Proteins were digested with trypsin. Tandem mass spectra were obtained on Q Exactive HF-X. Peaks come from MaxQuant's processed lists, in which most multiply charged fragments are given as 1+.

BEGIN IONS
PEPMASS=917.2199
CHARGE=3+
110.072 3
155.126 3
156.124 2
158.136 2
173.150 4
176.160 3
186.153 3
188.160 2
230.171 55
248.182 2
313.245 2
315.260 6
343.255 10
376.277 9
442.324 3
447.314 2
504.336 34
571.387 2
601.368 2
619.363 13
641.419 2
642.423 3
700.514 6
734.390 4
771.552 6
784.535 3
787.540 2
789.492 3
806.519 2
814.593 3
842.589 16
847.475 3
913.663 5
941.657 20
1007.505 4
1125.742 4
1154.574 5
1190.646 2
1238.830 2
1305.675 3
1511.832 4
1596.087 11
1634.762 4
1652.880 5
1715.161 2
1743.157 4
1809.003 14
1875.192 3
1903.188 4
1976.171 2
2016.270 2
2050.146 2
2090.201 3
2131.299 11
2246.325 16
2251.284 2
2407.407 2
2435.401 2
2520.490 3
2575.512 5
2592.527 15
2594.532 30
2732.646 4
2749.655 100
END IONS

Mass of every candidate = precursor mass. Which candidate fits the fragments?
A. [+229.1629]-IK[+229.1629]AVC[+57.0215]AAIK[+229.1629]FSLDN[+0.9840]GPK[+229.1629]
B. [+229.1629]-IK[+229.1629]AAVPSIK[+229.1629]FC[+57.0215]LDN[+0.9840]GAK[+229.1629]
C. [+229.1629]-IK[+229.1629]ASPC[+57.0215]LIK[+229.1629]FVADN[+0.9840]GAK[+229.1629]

(B)
A count of matched b and y ions gives 6 for A, 25 for B and 13 for C.

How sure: secure, 99%
Identified fragments: y1 at 376.28 | y2 at 447.31 | y3 at 504.34 | y4 at 619.36 | y5 at 734.39 | y6 at 847.48 | y7 at 1007.51 | y8 at 1154.57 | y9 at 1511.83 | y12 at 1809.00 | y15 at 2050.15 | y16 at 2407.41 | b1 at 343.26 | b2 at 700.51 | b3 at 771.55 | b4 at 842.59 | b5 at 941.66 | b7 at 1125.74 | b8 at 1238.83 | b9 at 1596.09 | b10 at 1743.16 | b11 at 1903.19 | b12 at 2016.27 | b13 at 2131.30 | b14 at 2246.33 | a1 at 315.26 | a4 at 814.59 | a5 at 913.66 | a10 at 1715.16 | a11 at 1875.19 | precursor at 2749.66 | tag ion at 230.17